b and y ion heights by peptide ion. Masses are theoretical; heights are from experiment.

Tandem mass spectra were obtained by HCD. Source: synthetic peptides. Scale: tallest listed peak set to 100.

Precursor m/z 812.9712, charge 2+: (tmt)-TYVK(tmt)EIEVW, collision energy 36
* 205.0972 -> 5 = y1
* 304.1656 -> 2 = y2
* 331.2179 -> 10 = b1
* 475.8074 -> 7 = b4++
* 494.2812 -> 11 = b2
* 540.3287 -> 45 = b5++
* 593.3496 -> 12 = b3
* 596.8707 -> 27 = b6++
* 661.3920 -> 100 = b7++
* 710.9262 -> 22 = b8++
* 950.6075 -> 2 = b4
* 1032.5928 -> 6 = y6
* 1079.6501 -> 5 = b5
* 1131.6611 -> 3 = y7
* 1192.7341 -> 3 = b6
* 1294.7245 -> 4 = y8
* 1321.7767 -> 4 = b7

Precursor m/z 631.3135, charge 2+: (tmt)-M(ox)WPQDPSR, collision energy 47
* 175.1190 -> 41 = y1
* 262.1510 -> 3 = y2
* 359.2037 -> 100 = y3
* 377.2056 -> 8 = b1
* 474.2307 -> 1 = y4
* 563.2849 -> 2 = b2
* 699.3420 -> 4 = y6
* 885.4213 -> 2 = y7

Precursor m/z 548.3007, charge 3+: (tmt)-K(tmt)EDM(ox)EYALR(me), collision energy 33
* 189.1346 -> 41 = y1
* 294.2177 -> 5 = b1++
* 302.2187 -> 2 = y2
* 358.7390 -> 10 = b2++
* 373.2558 -> 4 = y3
* 416.2525 -> 100 = b3++
* 489.7702 -> 4 = b4++
* 536.3191 -> 10 = y4
* 554.2914 -> 12 = b5++
* 635.8231 -> 9 = b6++
* 665.3617 -> 4 = y5
* 671.3417 -> 24 = b7++
* 727.8837 -> 15 = b8++
* 812.3971 -> 10 = y6
* 927.4241 -> 1 = y7

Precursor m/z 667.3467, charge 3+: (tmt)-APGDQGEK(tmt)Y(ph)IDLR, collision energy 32
* 175.1190 -> 9 = y1
* 288.2030 -> 100 = y2
* 301.2073 -> 18 = b1
* 558.8044 -> 2 = y6++
* 570.3085 -> 16 = b4
* 621.3481 -> 2 = b8++
* 651.8364 -> 1 = y8++
* 698.3671 -> 1 = b5
* 715.8657 -> 4 = y9++
* 742.8630 -> 1 = b9++
* 799.4050 -> 2 = b10++
* 850.4163 -> 8 = y12++
* 856.9185 -> 52 = b11++
* 913.4605 -> 3 = b12++

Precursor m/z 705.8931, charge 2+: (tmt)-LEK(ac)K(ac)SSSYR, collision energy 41
* 175.1190 -> 100 = y1
* 338.1823 -> 9 = y2
* 343.2543 -> 39 = b1
* 406.7576 -> 6 = b4++
* 425.2143 -> 11 = y3
* 450.2736 -> 5 = b5++
* 472.2969 -> 43 = b2
* 512.2463 -> 10 = y4
* 599.2784 -> 17 = y5
* 642.4024 -> 33 = b3
* 769.3839 -> 10 = y6
* 812.5079 -> 20 = b4
* 899.5400 -> 9 = b5
* 939.4894 -> 16 = y7
* 986.5720 -> 4 = b6
* 1068.5320 -> 10 = y8

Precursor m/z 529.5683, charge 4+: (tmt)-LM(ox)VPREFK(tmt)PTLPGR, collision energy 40
* 165.1002 -> 2 = y3++
* 175.1190 -> 100 = y1
* 232.1404 -> 5 = y2
* 320.6925 -> 7 = y6++
* 329.1932 -> 52 = y3
* 343.2543 -> 64 = b1
* 421.7596 -> 7 = b5++
* 425.2537 -> 5 = y9+++
* 442.2773 -> 14 = y4
* 477.2874 -> 2 = y10+++
* 486.2809 -> 19 = b6++
* 490.2897 -> 33 = b2
* 492.6318 -> 7 = b8+++
* 499.3214 -> 26 = y7++
* 509.6383 -> 24 = y11+++
* 542.6611 -> 16 = y12+++
* 543.3250 -> 29 = y5
* 558.6653 -> 10 = b10+++
* 572.8557 -> 34 = y8++
* 589.3581 -> 14 = b3
* 596.3600 -> 10 = b11+++
* 637.3770 -> 38 = y9++
* 640.3777 -> 100 = y6
* 647.7181 -> 7 = b13+++
* 686.4108 -> 7 = b4
* 715.4275 -> 17 = y10++
* 763.9539 -> 17 = y11++
* 813.4881 -> 5 = y12++
* 842.5120 -> 7 = b5
* 942.5627 -> 5 = b12++
* 1118.6229 -> 5 = b7
* 1273.7466 -> 3 = y9

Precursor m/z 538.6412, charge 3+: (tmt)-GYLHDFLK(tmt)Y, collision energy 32
* 182.0812 -> 1 = y1
* 350.7026 -> 23 = b4++
* 408.2161 -> 100 = b5++
* 450.2550 -> 17 = b2
* 481.7503 -> 28 = b6++
* 526.2924 -> 4 = y6++
* 538.2924 -> 15 = b7++
* 539.3391 -> 56 = y2
* 563.3391 -> 72 = b3
* 652.4232 -> 35 = y3
* 700.3979 -> 5 = b4
* 799.4915 -> 35 = y4
* 815.4249 -> 5 = b5
* 914.5185 -> 39 = y5
* 962.4933 -> 2 = b6
* 1051.5774 -> 1 = y6

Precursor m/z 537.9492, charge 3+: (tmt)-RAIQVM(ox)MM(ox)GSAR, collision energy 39
* 175.1190 -> 86 = y1
* 193.6393 -> 18 = b1++
* 229.1579 -> 15 = b2++
* 246.1561 -> 13 = y2
* 269.1261 -> 2 = y5++
* 285.6999 -> 17 = b3++
* 333.1881 -> 9 = y3
* 349.7292 -> 100 = b4++
* 386.2713 -> 21 = b1
* 390.2096 -> 63 = y4
* 399.2634 -> 57 = b5++
* 472.7811 -> 49 = b6++
* 537.2449 -> 13 = y5
* 538.3013 -> 92 = b7++
* 570.3925 -> 20 = b3
* 640.3298 -> 6 = b9++
* 668.2855 -> 14 = y6
* 698.4510 -> 29 = b4
* 797.5195 -> 11 = b5